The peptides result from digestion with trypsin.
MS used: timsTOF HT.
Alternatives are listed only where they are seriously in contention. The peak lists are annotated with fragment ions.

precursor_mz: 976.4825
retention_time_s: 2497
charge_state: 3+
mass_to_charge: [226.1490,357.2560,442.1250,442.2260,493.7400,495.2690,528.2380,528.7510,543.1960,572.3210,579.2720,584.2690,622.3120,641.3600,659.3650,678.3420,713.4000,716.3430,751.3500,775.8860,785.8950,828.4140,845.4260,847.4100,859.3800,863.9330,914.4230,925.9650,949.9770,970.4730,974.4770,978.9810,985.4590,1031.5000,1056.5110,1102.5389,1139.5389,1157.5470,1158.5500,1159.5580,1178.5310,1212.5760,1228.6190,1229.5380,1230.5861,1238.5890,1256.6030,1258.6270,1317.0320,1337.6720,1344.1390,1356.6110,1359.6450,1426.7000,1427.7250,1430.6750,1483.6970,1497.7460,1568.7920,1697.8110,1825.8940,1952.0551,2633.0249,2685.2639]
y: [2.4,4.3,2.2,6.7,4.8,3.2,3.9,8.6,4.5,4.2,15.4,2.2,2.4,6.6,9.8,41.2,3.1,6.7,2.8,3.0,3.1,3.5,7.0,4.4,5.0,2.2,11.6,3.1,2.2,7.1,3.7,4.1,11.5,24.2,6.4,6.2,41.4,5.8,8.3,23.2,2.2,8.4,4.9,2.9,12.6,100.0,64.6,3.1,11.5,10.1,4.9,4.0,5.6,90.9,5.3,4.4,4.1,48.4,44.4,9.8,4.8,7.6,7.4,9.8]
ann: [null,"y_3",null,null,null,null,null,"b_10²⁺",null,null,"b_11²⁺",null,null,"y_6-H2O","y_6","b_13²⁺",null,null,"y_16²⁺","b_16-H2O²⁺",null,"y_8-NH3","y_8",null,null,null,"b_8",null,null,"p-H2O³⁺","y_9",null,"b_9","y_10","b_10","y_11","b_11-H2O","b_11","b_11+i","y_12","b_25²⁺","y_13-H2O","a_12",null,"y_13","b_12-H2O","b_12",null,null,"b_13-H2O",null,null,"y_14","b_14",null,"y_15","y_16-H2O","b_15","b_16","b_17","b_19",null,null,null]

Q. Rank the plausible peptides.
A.
- (ac)-SAEREVAEAATVVAAAEAGAGEDASSQLPK, very high, 99%

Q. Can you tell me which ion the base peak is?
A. Ion: b_12-H2O. m/z: 1238.5890. Corresponds to the first 12 residues (SAEREVAEAATV), charge 1+ after loss of water.

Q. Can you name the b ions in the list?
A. b8, b9, b10, b11, b12, b13, b14, b15, b16, b17, b19 and b25.

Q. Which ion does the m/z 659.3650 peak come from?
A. The peak at m/z 659.3650 comes from y_6, that is, the last 6 residues (SSQLPK), charge 1+.

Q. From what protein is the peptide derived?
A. Synaptic vesicle membrane protein VAT-1 homolog (VAT1, A0A8D0YLH0), residues 2 to 31.